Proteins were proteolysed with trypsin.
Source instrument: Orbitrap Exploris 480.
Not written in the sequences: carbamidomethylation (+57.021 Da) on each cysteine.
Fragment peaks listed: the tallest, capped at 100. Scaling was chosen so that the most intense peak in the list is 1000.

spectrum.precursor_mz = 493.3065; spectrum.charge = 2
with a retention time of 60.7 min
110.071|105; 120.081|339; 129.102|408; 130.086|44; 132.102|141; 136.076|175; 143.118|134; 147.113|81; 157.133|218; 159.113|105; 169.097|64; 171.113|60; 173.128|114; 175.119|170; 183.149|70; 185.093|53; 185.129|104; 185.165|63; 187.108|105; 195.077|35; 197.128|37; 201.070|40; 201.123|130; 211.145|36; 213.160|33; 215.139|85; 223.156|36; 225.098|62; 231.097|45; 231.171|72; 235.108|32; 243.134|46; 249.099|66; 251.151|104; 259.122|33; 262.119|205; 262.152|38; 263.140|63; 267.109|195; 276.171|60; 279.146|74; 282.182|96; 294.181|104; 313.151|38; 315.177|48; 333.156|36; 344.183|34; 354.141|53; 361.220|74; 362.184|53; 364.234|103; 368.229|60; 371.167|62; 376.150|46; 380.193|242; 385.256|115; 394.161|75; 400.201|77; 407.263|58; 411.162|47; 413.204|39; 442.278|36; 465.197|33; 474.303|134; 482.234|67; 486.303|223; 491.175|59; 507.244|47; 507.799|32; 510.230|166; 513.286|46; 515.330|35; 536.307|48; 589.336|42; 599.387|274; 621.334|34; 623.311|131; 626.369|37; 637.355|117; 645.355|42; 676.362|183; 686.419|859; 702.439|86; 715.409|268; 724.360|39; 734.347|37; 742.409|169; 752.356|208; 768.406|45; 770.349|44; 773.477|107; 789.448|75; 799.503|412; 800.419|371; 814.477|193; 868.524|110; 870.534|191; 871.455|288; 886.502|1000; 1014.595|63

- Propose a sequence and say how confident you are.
  #1 VSLSLTPLR [almost certain]

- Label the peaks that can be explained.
  a2 at 159.113, b2-H2O at 169.097, y1 at 175.119, b2 at 187.108, b3-H2O at 282.182, y3-NH3 at 368.229, y3 at 385.256, y4 at 486.303, y5 at 599.387, y6 at 686.419, y7 at 799.503, y8-H2O at 868.524